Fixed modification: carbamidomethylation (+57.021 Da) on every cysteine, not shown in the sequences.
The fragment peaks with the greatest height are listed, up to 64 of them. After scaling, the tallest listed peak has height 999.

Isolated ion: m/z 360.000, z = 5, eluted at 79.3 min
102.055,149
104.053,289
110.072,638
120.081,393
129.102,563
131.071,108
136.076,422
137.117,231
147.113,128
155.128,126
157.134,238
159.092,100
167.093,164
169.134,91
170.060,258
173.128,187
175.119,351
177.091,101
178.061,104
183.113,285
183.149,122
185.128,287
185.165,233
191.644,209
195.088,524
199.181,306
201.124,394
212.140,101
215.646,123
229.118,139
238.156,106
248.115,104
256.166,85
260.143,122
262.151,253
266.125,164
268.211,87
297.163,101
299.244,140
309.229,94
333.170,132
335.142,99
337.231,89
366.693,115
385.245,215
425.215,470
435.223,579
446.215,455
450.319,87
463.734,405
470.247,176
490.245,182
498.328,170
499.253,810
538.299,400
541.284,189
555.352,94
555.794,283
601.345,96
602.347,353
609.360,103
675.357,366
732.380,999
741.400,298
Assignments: 102.055 is Imm-E | 104.053 is Imm-M | 110.072 is Imm-H | 136.076 is Imm-Y | 157.134 is int. LA-CO | 167.093 is int. GH-CO | 175.119 is y_1 | 185.128 is int. LA | 195.088 is int. GH | 201.124 is int. VE-CO | 229.118 is int. VE | 260.143 is b_2 | 262.151 is y_2 | 266.125 is int. AGH | 333.170 is y_9+++ | 366.693 is y_6++ | 425.215 is y_3 | 435.223 is y_7++ | 463.734 is y_8++ | 490.245 is y_9-H2O++ | 499.253 is y_9++ | 538.299 is y_4 | 541.284 is b_15+++ | 555.794 is y_10++ | 675.357 is y_5 | 732.380 is y_6
Proposed sequence: MKVVEVLAGHGHLYSR
Match confidence: 99%
PTMs: none
Calculated mass: 1794.9563 Da
Bond coverage: 11 of 15
Protein match: Fatty acid synthase (FASN, P49327)
Protein's organism: Homo sapiens
Neutral mass: 1794.964 Da
Residues the ladder does not order: M1-K2, V3-V6

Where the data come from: Sample organism: Homo sapiens. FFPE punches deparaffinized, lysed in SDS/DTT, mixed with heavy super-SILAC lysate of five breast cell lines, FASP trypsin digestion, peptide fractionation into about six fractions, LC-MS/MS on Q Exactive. Experimental condition: material: breast tumour tissue (FFPE) spiked with super-SILAC mix. For digestion, trypsin was used. Fragmentation = HCD.